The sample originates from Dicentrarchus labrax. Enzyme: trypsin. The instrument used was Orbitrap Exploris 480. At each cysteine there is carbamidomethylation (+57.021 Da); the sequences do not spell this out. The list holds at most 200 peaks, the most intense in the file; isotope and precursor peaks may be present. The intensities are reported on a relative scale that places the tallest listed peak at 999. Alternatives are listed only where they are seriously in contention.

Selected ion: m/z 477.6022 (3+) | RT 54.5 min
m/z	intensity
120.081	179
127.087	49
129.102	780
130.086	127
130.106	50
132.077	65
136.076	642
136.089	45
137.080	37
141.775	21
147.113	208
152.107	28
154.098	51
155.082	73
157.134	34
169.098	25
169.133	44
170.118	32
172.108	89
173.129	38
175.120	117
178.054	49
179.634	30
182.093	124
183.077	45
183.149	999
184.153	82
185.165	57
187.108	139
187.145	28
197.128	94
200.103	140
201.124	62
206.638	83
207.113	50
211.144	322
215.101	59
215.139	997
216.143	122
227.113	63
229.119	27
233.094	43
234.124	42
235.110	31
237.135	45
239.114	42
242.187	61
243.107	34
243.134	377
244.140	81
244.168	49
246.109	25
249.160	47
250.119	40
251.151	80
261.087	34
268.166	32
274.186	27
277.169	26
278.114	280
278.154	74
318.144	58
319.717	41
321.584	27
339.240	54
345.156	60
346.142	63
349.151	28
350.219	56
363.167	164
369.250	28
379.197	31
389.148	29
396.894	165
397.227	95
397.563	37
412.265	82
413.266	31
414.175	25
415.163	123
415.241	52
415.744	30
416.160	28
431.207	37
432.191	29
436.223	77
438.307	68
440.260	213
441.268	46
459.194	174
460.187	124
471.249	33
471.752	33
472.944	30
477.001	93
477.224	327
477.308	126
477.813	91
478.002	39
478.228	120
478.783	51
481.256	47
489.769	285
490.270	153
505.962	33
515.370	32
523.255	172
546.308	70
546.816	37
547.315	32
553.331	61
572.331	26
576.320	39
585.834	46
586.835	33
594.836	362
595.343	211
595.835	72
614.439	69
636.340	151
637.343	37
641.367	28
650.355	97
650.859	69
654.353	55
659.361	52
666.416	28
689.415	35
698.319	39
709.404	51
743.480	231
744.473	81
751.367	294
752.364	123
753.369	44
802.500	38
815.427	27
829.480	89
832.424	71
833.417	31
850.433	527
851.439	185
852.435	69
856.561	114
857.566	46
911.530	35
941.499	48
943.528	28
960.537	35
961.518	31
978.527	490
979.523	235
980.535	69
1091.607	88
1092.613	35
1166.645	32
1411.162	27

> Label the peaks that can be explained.
y1 147.113; y2 278.154; y3 379.197; y4 436.223; y5 523.255; y6 636.340; y7 751.367; y8 850.433; y9 978.527; y9 2+ 489.769; y10 1091.607; y10 2+ 546.308; y11 2+ 594.836; y11 3+ 396.894; y12 2+ 659.361; b2 243.134; y1-H2O 129.102; y1-NH3 130.086; y8-H2O 832.424; y8-NH3 833.417; y9-NH3 2+ 481.256; y11-H2O 2+ 585.834; y12-H2O 2+ 650.355; a2 215.139; int(SGT) 246.109; int(PIK) 339.240; int(PIKV) 438.307; int(PIKVD) 553.331; int(PIKVDL) 666.416; y1-H2O 13C 130.106; a2 13C 216.143; b2 13C 244.140; y11 3+ 13C 397.227; y11 3+ 13C2 397.563; y9 2+ 13C 490.270; y11 2+ 13C 595.343; y6 13C 637.343; y12-H2O 2+ 13C 650.859; y7 13C 752.364; y7 13C2 753.369; y8 13C 851.439; y8 13C2 852.435; y9 13C 979.523; y10 13C 1092.613

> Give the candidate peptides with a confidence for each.
LEPIKVDLSGTMK (confident, 99%)